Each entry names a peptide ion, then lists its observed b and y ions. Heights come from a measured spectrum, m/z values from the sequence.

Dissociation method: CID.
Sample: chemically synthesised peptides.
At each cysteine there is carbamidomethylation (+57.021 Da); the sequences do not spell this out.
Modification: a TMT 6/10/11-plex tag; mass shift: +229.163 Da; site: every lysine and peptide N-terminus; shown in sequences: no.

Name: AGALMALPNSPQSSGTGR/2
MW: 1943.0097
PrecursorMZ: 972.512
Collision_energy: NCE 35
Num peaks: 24
301.207 2 b1
358.229 5 b2
429.266 13 b3
477.242 2 y5
542.350 22 b4
564.274 2 y6
673.390 30 b5
744.428 58 b6
789.385 10 y8
857.512 60 b7
876.417 6 y9
954.564 9 b8
990.460 3 y10
1068.607 4 b9
1087.513 100 y11
1155.639 5 b10
1200.597 22 y12
1271.634 21 y13
1380.751 2 b12
1402.674 15 y14
1515.758 7 y15
1586.796 2 y16
1643.817 5 y17
1769.905 2 b17

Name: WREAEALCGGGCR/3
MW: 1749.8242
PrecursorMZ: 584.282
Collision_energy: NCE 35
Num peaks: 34
175.119 6 y1
286.679 13 b2(2+)
333.626 10 y6(2+)
335.150 2 y2
351.200 24 b3(2+)
386.719 19 b4(2+)
390.168 7 y7(2+)
392.171 6 y3
416.250 8 b1
449.193 19 y4
451.240 100 b5(2+)
486.759 53 b6(2+)
490.208 3 y9(2+)
506.214 87 y5
525.726 6 y10(2+)
543.301 70 b7(2+)
572.351 22 b2
623.316 44 b8(2+)
651.827 23 b9(2+)
666.245 86 y6
668.298 18 y12(2+)
680.337 38 b10(2+)
701.393 2 b3
708.848 50 b11(2+)
772.430 4 b4
779.329 31 y7
788.864 56 b12(2+)
850.366 40 y8
901.473 6 b5
972.510 8 b6
979.408 4 y9
1050.446 9 y10
1085.594 8 b7
1179.488 4 y11

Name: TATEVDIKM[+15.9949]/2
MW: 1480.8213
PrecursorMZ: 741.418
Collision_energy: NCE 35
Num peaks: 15
331.218 9 b1
402.255 10 b2
503.303 8 b3
523.311 8 y2
632.345 26 b4
636.395 43 y3
658.895 62 b8(2+)
731.414 6 b5
751.422 8 y4
846.441 100 b6
850.491 11 y5
959.525 13 b7
979.533 5 y6
1080.581 7 y7
1151.618 7 y8

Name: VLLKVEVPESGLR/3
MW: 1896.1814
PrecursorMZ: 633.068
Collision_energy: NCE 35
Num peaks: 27
329.239 11 b1
345.224 1 y3
432.257 34 y4
442.323 10 b2
443.735 3 y8(2+)
456.836 29 b4(2+)
493.269 3 y9(2+)
506.370 21 b5(2+)
555.407 7 b3
561.299 1 y5
570.891 100 b6(2+)
620.426 24 b7(2+)
658.352 30 y6
668.952 4 b8(2+)
671.898 7 y10(2+)
728.440 15 y11(2+)
733.473 57 b9(2+)
757.420 20 y7
776.989 4 b10(2+)
784.982 23 y12(2+)
805.500 15 b11(2+)
862.042 15 b12(2+)
886.463 9 y8
912.665 1 b4
985.531 8 y9
1140.776 2 b6
1239.844 4 b7

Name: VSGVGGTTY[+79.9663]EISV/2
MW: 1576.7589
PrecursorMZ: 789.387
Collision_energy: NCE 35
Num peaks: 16
318.202 7 y3
329.239 7 b1
416.271 3 b2
447.245 7 y4
572.361 27 b4
629.382 13 b5
686.403 23 b6
690.275 50 y5
888.499 10 b8
949.391 7 y8
1006.413 7 y9
1105.481 7 y10
1131.528 33 b9
1249.535 7 y12
1260.571 100 b10
1373.655 27 b11

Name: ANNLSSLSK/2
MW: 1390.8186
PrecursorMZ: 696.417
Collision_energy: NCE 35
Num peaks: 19
301.207 22 b1
375.732 2 y5(2+)
376.276 35 y1
415.250 18 b2
432.274 4 y6(2+)
463.308 58 y2
489.295 1 y7(2+)
529.293 53 b3
576.392 25 y3
642.377 58 b4
663.424 46 y4
729.409 30 b5
750.456 100 y5
816.441 26 b6
863.540 39 y6
929.525 33 b7
977.583 23 y7
1016.557 29 b8
1091.626 46 y8

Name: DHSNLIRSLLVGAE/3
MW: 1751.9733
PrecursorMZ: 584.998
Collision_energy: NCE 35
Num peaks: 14
219.098 3 y2
276.119 5 y3
342.169 2 b4(2+)
375.187 5 y4
398.711 3 b5(2+)
488.271 3 y5
533.304 3 b7(2+)
535.832 31 y10(2+)
633.362 11 b9(2+)
689.904 42 b10(2+)
739.438 100 b11(2+)
767.949 51 b12(2+)
803.467 69 b13(2+)
844.489 1 y8

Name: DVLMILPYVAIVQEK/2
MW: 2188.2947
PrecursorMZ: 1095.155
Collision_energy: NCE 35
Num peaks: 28
345.197 4 b1
376.276 3 y1
444.266 6 b2
505.318 3 y2
557.350 15 b3
633.377 5 y3
688.390 33 b4
732.445 7 y4
801.474 49 b5
845.529 6 y5
914.558 68 b6
916.567 12 y6
1011.611 1 b7
1015.635 4 y7
1174.674 2 b8
1178.698 3 y8
1273.743 5 b9
1275.751 100 y9
1344.780 3 b10
1388.835 40 y10
1457.864 3 b11
1501.919 13 y11
1556.932 3 b12
1632.960 10 y12
1684.991 1 b13
1746.044 6 y13
1814.034 2 b14
1845.112 2 y14

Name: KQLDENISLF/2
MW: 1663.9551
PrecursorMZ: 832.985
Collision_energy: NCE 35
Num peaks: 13
536.824 12 b5(2+)
587.428 4 b1
593.845 100 b6(2+)
650.387 92 b7(2+)
693.903 80 b8(2+)
715.487 4 b2
722.372 1 y6
750.445 68 b9(2+)
943.598 14 b4
1072.640 3 b5
1186.683 7 b6
1299.767 5 b7
1386.799 2 b8

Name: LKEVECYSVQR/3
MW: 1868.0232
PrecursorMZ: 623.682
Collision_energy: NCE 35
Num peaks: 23
343.254 9 b1
350.760 15 b2(2+)
402.246 4 y3
415.281 100 b3(2+)
464.815 43 b4(2+)
471.211 2 y7(2+)
489.278 9 y4
529.337 74 b5(2+)
609.352 54 b6(2+)
652.341 13 y5
690.883 43 b7(2+)
700.512 2 b2
734.400 80 b8(2+)
763.895 41 y10(2+)
783.934 33 b9(2+)
812.372 30 y6
829.555 2 b3
847.963 63 b10(2+)
928.623 2 b4
941.415 28 y7
1040.483 17 y8
1057.666 2 b5
1169.526 7 y9

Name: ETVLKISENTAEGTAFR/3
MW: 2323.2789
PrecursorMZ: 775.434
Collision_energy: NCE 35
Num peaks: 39
247.640 2 y4(2+)
322.187 2 y2
359.213 18 b1
376.190 16 y7(2+)
393.224 6 y3
460.260 18 b2
483.736 2 y9(2+)
494.272 10 y4
515.339 100 b5(2+)
548.257 1 y10(2+)
551.294 62 y5
559.329 20 b3
571.881 84 b6(2+)
591.773 1 y11(2+)
615.397 51 b7(2+)
648.315 2 y12(2+)
672.413 14 b4
680.336 72 y6
736.940 55 b9(2+)
751.373 72 y7
787.464 12 b10(2+)
822.982 36 b11(2+)
826.944 23 y13(2+)
852.421 24 y8
883.486 29 y14(2+)
887.504 69 b12(2+)
916.014 24 b13(2+)
933.020 21 y15(2+)
966.464 62 y9
983.544 71 y16(2+)
1002.057 23 b15(2+)
1029.671 5 b5
1075.591 50 b16(2+)
1095.506 20 y10
1142.755 3 b6
1182.539 35 y11
1295.623 18 y12
1358.830 2 b8
1644.957 1 b11